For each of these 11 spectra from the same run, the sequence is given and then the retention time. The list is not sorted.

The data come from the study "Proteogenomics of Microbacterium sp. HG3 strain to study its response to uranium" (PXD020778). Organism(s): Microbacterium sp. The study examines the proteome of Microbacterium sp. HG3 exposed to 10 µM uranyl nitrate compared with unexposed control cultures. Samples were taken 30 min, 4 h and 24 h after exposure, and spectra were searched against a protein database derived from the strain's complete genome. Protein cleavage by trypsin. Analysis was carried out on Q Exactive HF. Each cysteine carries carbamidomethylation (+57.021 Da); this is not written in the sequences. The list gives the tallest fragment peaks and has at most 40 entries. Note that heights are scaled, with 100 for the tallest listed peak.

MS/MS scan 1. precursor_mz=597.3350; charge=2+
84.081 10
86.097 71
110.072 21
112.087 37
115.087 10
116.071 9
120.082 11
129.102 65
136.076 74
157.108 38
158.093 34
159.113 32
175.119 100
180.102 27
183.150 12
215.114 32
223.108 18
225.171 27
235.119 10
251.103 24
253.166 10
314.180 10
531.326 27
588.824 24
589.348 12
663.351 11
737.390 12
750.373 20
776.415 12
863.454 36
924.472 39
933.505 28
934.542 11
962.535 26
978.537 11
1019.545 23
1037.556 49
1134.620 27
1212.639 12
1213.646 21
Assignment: RLYTESLVGR [almost certain, 99%]
Peak identities: 86.097 imm L/I; 112.087 imm R-NH3; 136.076 imm Y; 157.108 y1-H2O; 158.093 y1-NH3; 175.119 y1; 215.114 y2-NH3; 253.166 b2-NH3; 314.180 y3-NH3; 531.326 y5; 588.824 parent-NH3^2; 663.351 b5; 750.373 b6; 863.454 b7; 924.472 y8; 962.535 b8; 1019.545 b9; 1037.556 y9
Elution time: 27.7 minutes

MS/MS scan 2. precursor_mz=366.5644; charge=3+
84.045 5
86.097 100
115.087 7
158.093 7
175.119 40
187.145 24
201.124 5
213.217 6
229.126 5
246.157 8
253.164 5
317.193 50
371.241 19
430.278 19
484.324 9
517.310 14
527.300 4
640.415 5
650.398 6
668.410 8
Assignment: TLRLPSLAAR [almost certain, 99%]
Peak identities: 86.097 imm L/I; 158.093 y1-NH3; 175.119 y1; 187.145 a2; 201.124 int SL; 246.157 y2; 317.193 y3; 371.241 b3; 430.278 y4; 484.324 b4; 517.310 y5; 640.415 a6; 650.398 b6-H2O; 668.410 b6
Elution time: 42.1 minutes

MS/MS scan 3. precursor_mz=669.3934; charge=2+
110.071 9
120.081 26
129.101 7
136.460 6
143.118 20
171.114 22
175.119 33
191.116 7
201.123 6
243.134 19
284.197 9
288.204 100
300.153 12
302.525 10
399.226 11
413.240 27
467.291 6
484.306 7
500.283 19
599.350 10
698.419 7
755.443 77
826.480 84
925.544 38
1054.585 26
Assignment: LGLEVAGVVPDIR [almost certain, 99%]
Peak identities: 143.118 a2; 171.114 b2; 175.119 y1; 243.134 int LE; 284.197 b3; 288.204 y2; 300.153 int GLE; 399.226 int GLEV; 413.240 b4; 500.283 y4; 599.350 y5; 698.419 y6; 755.443 y7; 826.480 y8; 925.544 y9; 1054.585 y10
Elution time: 82.7 minutes

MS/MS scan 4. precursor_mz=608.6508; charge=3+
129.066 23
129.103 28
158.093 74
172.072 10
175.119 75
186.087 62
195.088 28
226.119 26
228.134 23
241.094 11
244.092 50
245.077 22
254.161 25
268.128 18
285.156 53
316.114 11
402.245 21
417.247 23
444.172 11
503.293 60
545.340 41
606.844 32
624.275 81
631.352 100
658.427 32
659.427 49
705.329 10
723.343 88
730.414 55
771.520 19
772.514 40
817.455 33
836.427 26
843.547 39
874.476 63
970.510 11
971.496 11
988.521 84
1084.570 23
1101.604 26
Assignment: GHSVNEVLNGSVQTNLR [almost certain, 99%]
Peak identities: 158.093 y1-NH3; 172.072 int NG; 175.119 y1; 195.088 b2; 228.134 int LN; 244.092 int NE; 285.156 int LNG; 402.245 y3; 503.293 y4; 624.275 b6; 631.352 y5; 705.329 b7-H2O; 723.343 b7; 730.414 y6; 817.455 y7; 836.427 b8; 874.476 y8; 970.510 y9-H2O; 971.496 y9-NH3; 988.521 y9; 1084.570 y10-NH3; 1101.604 y10
Elution time: 39.8 minutes

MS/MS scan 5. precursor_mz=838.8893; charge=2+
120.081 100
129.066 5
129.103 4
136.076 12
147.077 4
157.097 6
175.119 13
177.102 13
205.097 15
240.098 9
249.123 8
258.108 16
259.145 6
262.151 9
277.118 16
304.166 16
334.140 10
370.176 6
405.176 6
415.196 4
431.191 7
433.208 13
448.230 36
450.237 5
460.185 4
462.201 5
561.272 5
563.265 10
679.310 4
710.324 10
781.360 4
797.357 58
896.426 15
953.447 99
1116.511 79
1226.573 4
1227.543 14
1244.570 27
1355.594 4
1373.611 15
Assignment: VGFEQYGVSFDWSR [almost certain, 99%]
Peak identities: 120.081 imm F; 129.103 a2; 136.076 imm Y; 157.097 b2; 175.119 y1; 177.102 int GF-CO; 205.097 int GF; 240.098 int EQ-H2O; 249.123 int FE-CO; 258.108 int EQ; 262.151 y2; 277.118 int FE; 304.166 b3; 334.140 int GFE; 405.176 int FEQ; 415.196 b4-H2O; 433.208 b4; 448.230 y3; 462.201 int GFEQ; 561.272 b5; 710.324 y5; 797.357 y6; 896.426 y7; 953.447 y8; 1116.511 y9; 1227.543 y10-NH3; 1244.570 y10; 1355.594 y11-H2O; 1373.611 y11
Elution time: 91.0 minutes

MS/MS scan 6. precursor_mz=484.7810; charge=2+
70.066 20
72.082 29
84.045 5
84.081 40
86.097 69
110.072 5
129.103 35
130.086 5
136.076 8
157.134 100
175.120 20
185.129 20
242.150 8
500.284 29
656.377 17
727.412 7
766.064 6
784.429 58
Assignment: AIGAGVPVER [almost certain, 99%]
Peak identities: 70.066 imm P; 72.082 imm V; 84.045 imm E-H2O; 86.097 imm L/I; 157.134 a2; 175.120 y1; 185.129 b2; 242.150 b3; 500.284 y4; 656.377 y6; 727.412 y7; 784.429 y8
Elution time: 25.1 minutes

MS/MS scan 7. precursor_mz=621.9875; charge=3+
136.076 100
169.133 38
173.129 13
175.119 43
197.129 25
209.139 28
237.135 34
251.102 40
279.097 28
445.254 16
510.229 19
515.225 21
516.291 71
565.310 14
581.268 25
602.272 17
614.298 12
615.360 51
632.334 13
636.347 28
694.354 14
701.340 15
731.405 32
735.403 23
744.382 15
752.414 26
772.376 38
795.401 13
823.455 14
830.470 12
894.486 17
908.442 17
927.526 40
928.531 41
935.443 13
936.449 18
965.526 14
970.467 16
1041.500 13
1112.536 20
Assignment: DYVHVGDIAAAHVAAAQR [almost certain, 99%]
Peak identities: 136.076 imm Y; 175.119 y1; 209.139 int VH-CO; 237.135 int VH; 251.102 a2; 279.097 b2; 445.254 y4; 515.225 b4; 516.291 y5; 614.298 b5; 615.360 y6; 701.340 b14-H2O^2; 752.414 y7; 772.376 b16-H2O^2; 823.455 y8; 894.486 y9; 965.526 y10; 970.467 b9; 1041.500 b10; 1112.536 b11
Apparently also in the isolation window: TVSHSLSAEGVTLAYGDR/3 at m/z 621.65, with 510.229 y4; 581.268 y5; 694.354 y6; 795.401 y7
Elution time: 45.5 minutes

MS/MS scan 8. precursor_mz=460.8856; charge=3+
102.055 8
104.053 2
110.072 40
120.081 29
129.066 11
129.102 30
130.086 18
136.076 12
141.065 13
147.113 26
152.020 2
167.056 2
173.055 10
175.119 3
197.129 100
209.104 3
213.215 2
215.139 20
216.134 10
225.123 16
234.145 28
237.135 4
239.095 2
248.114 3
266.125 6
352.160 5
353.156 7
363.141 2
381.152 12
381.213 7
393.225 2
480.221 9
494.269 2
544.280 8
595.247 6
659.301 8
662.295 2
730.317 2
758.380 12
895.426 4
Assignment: ELDGAHVDYFSK [almost certain, 99%]
Peak identities: 102.055 a1; 110.072 imm H; 120.081 imm F; 129.066 int GA; 129.102 y1-H2O; 130.086 y1-NH3; 136.076 imm Y; 147.113 y1; 173.055 int DG; 209.104 int AH; 215.139 a2; 216.134 y2-H2O; 225.123 b2-H2O; 234.145 y2; 237.135 int HV; 266.125 int GAH; 352.160 int HVD; 381.152 int DGAH; 381.213 y3; 544.280 y4; 659.301 y5; 758.380 y6; 895.426 y7
Elution time: 39.5 minutes

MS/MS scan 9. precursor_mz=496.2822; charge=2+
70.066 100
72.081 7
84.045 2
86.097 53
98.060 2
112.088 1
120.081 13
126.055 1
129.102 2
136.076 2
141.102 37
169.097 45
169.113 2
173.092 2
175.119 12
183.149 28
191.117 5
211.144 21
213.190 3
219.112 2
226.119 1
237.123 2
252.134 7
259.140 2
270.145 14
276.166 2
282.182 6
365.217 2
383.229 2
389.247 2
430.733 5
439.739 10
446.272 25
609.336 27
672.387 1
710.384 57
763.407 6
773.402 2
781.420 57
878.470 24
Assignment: LPATYGLTR [almost certain, 99%]
Peak identities: 70.066 imm P; 86.097 imm L/I; 112.088 imm R-NH3; 136.076 imm Y; 141.102 int PA-CO; 169.097 int PA; 173.092 int AT; 175.119 y1; 183.149 a2; 211.144 b2; 252.134 int PAT-H2O; 259.140 y2-NH3; 270.145 int PAT; 276.166 y2; 282.182 b3; 365.217 b4-H2O; 383.229 b4; 389.247 y3; 430.733 y8-H2O^2; 439.739 y8^2; 446.272 y4; 609.336 y5; 710.384 y6; 763.407 y7-H2O; 781.420 y7; 878.470 y8
Elution time: 35.9 minutes

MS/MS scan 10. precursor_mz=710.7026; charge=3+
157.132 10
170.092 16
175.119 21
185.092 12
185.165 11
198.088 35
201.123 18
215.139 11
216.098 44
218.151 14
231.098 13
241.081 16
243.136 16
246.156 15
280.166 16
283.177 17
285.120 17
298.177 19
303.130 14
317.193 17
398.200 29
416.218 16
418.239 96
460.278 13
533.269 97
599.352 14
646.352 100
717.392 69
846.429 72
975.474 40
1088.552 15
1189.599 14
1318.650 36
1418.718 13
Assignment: GGTLSPSIVTELEEALDTAAR [almost certain, 98%]
Peak identities: 175.119 y1; 185.092 int SP; 198.088 b3-H2O; 201.123 int LS; 215.139 int TL; 216.098 b3; 231.098 int TE; 243.136 int EL; 246.156 y2; 280.166 int LSP-H2O; 298.177 int LSP; 317.193 y3; 398.200 b5-H2O; 416.218 b5; 418.239 y4; 533.269 y5; 646.352 y6; 717.392 y7; 846.429 y8; 975.474 y9; 1088.552 y10; 1318.650 y12
Elution time: 124.2 minutes

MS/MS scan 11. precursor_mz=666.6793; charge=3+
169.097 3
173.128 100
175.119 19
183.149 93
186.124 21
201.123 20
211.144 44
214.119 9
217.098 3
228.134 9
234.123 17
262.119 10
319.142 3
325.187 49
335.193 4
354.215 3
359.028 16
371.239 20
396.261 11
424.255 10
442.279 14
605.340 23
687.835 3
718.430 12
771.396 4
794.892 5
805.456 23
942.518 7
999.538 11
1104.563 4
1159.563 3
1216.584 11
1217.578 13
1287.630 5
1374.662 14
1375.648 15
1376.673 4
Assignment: TVPLNVSAGCGHSIYAPVR [almost certain, 99%]
Peak identities: 169.097 int AP; 173.128 a2; 175.119 y1; 183.149 int PL-CO; 186.124 y3^2; 201.123 b2; 211.144 int PL; 214.119 int NV; 228.134 int LN; 325.187 int PLN; 354.215 y3-NH3; 371.239 y3; 424.255 int VPLN; 442.279 y4; 605.340 y5; 687.835 y13^2; 718.430 y6; 805.456 y7; 942.518 y8; 999.538 y9; 1159.563 y10; 1216.584 y11; 1217.578 y11 iso1; 1287.630 y12; 1374.662 y13; 1376.673 b14-NH3
Elution time: 47.4 minutes